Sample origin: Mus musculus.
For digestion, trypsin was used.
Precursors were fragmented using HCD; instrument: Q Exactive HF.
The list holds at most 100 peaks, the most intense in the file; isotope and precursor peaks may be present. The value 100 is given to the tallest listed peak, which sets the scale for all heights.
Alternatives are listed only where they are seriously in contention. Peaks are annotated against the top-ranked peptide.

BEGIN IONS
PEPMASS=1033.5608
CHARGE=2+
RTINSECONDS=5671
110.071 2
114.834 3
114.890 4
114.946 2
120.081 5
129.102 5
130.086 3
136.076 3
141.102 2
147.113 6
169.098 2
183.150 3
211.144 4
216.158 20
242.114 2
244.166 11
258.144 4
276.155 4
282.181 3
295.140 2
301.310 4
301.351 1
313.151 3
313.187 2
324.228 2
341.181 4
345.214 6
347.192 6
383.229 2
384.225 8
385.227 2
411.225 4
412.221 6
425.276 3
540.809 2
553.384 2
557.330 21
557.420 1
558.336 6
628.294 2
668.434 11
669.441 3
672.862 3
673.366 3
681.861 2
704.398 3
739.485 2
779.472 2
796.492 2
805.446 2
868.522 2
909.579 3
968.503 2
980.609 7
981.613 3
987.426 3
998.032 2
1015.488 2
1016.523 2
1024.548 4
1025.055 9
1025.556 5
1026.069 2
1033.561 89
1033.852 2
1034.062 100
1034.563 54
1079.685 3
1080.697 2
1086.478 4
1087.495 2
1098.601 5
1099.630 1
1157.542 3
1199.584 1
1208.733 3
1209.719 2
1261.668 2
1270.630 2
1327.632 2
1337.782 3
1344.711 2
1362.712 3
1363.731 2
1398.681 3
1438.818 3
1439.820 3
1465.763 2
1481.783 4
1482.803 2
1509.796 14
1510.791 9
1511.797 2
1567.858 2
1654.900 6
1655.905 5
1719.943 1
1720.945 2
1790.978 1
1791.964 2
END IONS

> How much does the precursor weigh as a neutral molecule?
Result 2065.107 Da; calc: (m/z − 1.00728) × 2.

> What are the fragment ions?
147.113 is y1 | 244.166 is y2 | 345.214 is y3 | 668.434 is y6 | 796.492 is y7 | 909.579 is y8 | 980.609 is y9 | 1079.685 is y10 | 1208.733 is y11 | 1337.782 is y12 | 1438.818 is y13 | 1567.858 is y14 | 1654.900 is y15 | 998.032 is y19²⁺ | 169.098 is b2 | 313.151 is b4 | 412.221 is b5 | 628.294 is b7 | 987.426 is b10 | 1157.542 is b12 | 1270.630 is b13 | 1398.681 is b14 | 129.102 is y1-H2O | 130.086 is y1-NH3 | 779.472 is y7-NH3 | 295.140 is b4-H2O | 141.102 is a2 | 384.225 is a5 | 1024.548 is precursor-H2O²⁺ | 1025.055 is precursor-NH3²⁺ | 1033.561 is precursor²⁺ | 242.114 is int(PSG) | 313.187 is int(ALQ) | 324.228 is int(PLL) | 341.181 is int(PSGV) | 425.276 is int(PLLT) | 385.227 is a5 iso1 | 669.441 is y6 iso1 | 981.613 is y9 iso1 | 1025.556 is precursor-NH3²⁺ iso1 | 1034.062 is precursor²⁺ iso1 | 1034.563 is precursor²⁺ iso2 | 1080.697 is y10 iso1 | 1439.820 is y13 iso1 | 1655.905 is y15 iso1

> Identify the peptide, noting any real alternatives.
APSGVSETEEVALQPLLTPK
Confidence: high, 90%
Runners-up: none

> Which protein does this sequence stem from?
Palmitoyltransferase ZDHHC5 (Zdhhc5, Q8VDZ4), residues 642 to 661.

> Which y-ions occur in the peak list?
y1, y2, y3, y6, y7, y8, y9, y10, y11, y12, y13, y14, y15 and y19.